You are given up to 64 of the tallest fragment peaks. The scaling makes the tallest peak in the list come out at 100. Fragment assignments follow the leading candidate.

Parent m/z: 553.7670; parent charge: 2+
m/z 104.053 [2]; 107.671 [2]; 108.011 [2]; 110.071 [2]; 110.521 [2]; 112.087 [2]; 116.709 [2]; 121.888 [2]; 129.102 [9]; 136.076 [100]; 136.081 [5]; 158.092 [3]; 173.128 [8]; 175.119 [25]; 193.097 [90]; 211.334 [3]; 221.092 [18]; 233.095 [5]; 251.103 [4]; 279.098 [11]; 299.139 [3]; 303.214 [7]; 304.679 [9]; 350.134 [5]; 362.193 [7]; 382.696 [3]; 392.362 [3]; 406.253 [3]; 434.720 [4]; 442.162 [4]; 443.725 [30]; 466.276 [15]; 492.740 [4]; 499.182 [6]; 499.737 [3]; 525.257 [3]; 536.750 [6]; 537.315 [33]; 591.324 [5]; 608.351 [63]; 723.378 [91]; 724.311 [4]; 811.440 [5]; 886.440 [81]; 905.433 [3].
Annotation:
175.119  y1 +R
303.214  y2 +K
466.276  y3 +Y
537.315  y4 +A
608.351  y5 +A
304.679  y5(2+)
723.378  y6 +D
362.193  y6(2+)
886.440  y7 +Y
443.725  y7(2+)
525.257  y8(2+) +Y
221.092  b2 +GY
499.182  b4 +YD
158.092  y1-NH3
591.324  y5-NH3
434.720  y7-H2O(2+)
193.097  a2
251.103  internal YD-CO
279.098  internal YD
350.134  internal YDA
442.162  internal YYD
112.087  immonium R-NH3
136.076  immonium Y
Candidates, best first:
* GYYDAAYKR - near certain
Elemental formula: C51H71N13O15
Theoretical neutral mass: 1105.5193 Da
Error: +0.2 ppm
Bond coverage: 8 of 8
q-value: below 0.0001
Protein match: Candidate alpha-glucanase Glycoside hydrolase family 87 (Fjoh_3203, A5FEZ6)
Taxon: Flavobacterium johnsoniae
Observed mass: 1105.519 Da
Order taken from the database: none

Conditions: organism=Flavobacterium johnsoniae UW101. The protease used was trypsin. MS/MS acquired on Orbitrap Fusion Lumos.